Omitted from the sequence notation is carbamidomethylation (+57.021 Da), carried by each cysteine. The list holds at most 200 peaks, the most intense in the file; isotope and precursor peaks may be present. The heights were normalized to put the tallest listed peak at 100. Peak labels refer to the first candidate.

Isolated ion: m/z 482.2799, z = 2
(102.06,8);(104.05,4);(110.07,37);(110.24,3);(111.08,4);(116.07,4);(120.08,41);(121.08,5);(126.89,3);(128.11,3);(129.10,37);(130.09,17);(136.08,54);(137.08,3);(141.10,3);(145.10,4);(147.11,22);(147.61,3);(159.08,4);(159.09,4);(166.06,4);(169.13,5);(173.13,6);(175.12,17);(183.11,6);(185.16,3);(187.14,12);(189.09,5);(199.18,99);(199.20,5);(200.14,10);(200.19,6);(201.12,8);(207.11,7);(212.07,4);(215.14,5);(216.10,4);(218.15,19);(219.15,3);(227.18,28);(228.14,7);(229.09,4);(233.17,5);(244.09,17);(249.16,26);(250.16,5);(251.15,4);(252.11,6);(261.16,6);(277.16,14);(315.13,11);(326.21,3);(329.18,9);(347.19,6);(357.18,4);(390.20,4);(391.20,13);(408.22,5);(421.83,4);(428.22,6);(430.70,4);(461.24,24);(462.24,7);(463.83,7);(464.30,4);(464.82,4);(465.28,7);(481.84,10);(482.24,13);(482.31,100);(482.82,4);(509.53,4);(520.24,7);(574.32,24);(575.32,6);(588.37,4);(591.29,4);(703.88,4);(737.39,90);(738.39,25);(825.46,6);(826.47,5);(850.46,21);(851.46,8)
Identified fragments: 102.06 = imm(E), 129.10 = y_1-H2O, 130.09 = y_1-NH3, 136.08 = imm(Y), 137.08 = imm(Y) isotope, 147.11 = y_1, 199.18 = a_2, 200.14 = y_2-H2O, 200.19 = a_2 isotope, 201.12 = y_2-NH3, 216.10 = internal NE-CO, 218.15 = y_2, 227.18 = b_2, 228.14 = internal IN, 244.09 = internal NE, 249.16 = internal LY-CO, 250.16 = internal LY-CO isotope, 277.16 = internal LY, 315.13 = internal NEA, 329.18 = y_3-H2O, 347.19 = y_3, 357.18 = internal INE, 391.20 = internal YIN, 428.22 = internal INEA, 461.24 = y_4, 462.24 = y_4 isotope, 520.24 = internal YINE, 574.32 = y_5, 575.32 = y_5 isotope, 737.39 = y_6, 738.39 = y_6 isotope, 850.46 = y_7, 851.46 = y_7 isotope
Proposed peptides:
  LLYINEAK - 99%
Modifications: none
Theoretical neutral mass: 962.5437 Da
Mass error: +1.6 ppm
Matched intensity: 60%
Cleavages seen: 7 of 7
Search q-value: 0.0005
Measured neutral mass: 962.545 Da

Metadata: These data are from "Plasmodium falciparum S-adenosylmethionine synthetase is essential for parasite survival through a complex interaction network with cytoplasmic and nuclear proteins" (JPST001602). Sample details: organism: Plasmodium falciparum; strain: NF54; extract: streptavidin pull-down of biotinylated proteins; method: nanoLC-MS/MS Orbitrap Exploris 480 DDA positive mode. The digest was prepared with trypsin. Precursor fragmentation: HCD.